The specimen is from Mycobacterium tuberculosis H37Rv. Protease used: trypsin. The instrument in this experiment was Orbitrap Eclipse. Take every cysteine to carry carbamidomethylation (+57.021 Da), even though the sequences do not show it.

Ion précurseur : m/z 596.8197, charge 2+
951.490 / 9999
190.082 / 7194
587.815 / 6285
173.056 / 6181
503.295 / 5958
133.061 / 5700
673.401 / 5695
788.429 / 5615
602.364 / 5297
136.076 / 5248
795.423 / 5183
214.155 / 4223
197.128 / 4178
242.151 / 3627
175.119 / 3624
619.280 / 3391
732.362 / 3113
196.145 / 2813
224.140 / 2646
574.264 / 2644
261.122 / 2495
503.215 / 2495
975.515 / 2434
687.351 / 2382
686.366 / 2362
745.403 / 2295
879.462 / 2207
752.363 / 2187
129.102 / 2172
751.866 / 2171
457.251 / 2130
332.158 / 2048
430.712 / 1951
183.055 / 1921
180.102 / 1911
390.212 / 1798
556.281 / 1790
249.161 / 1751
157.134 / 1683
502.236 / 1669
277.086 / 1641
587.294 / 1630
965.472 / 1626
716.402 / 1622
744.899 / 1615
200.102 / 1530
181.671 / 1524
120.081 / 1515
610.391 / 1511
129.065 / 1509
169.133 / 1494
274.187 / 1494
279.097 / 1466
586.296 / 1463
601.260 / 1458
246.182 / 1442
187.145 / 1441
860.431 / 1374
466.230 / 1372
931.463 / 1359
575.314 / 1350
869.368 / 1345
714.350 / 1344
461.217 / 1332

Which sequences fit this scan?
QLYDAVLQSR (0.99)

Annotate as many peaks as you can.
951.490 -> y8 | 587.815 -> prec-18^2+ | 503.295 -> y4 | 673.401 -> y6 | 788.429 -> y7 | 602.364 -> y5 | 136.076 -> immonium Y | 214.155 -> a2 | 242.151 -> b2 | 175.119 -> y1 | 224.140 -> b2-18 | 503.215 -> b4-17 | 390.212 -> y3 | 502.236 -> b4-18
Probable co-eluting peptide: ASAM[Oxidation]ELLQAAGN/2 at m/z 596.29, with 133.061 -> y1 | 190.082 -> y2 | 261.122 -> y3 | 332.158 -> y4 | 619.280 -> b6 | 732.362 -> b7 | 931.463 -> b9